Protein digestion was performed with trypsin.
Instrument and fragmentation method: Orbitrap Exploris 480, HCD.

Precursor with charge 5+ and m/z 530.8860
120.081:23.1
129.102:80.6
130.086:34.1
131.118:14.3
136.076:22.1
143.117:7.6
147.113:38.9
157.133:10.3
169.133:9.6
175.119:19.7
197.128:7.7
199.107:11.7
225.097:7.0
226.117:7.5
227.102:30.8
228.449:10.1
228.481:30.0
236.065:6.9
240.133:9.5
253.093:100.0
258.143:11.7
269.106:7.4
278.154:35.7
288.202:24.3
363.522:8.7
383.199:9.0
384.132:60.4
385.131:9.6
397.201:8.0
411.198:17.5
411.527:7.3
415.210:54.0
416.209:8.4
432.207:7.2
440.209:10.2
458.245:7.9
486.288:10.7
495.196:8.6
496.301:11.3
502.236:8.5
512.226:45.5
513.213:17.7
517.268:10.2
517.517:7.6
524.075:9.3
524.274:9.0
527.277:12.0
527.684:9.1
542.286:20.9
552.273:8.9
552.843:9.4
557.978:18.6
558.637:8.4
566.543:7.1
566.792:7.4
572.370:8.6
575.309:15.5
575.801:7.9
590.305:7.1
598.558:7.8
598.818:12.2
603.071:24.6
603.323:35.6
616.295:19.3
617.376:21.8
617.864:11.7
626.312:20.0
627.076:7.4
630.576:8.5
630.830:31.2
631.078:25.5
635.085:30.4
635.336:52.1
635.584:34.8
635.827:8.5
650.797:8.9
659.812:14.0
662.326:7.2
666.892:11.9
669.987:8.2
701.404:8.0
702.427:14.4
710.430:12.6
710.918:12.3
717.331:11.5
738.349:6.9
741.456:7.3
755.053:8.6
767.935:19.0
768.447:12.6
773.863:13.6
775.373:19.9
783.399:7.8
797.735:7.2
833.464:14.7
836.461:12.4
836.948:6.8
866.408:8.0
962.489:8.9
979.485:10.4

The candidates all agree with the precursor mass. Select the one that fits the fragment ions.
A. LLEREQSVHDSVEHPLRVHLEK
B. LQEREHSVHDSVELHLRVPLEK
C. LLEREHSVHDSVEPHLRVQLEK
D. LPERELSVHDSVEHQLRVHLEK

LQEREHSVHDSVELHLRVPLEK, option B.

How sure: very strong
Marked peaks: y1-H2O (129.102), y1-NH3 (130.086), y1 (147.113), y2-H2O (258.143), b6++ (397.201), b10+++ (411.198), b7-NH3++ (432.207), b11+++ (440.209), y4 (486.288), y8++ (496.301), parent-H2O^5 (527.277), y9++ (552.843), y14+++ (557.978), b10++ (616.295), y10++ (617.376), b11-H2O++ (650.797), b11++ (659.812), y11++ (666.892), y12-H2O++ (701.404), y12++ (710.430), y6 (741.456), y13++ (767.935), b13++ (773.863), b6-H2O (775.373), y14++ (836.461), b8 (979.485)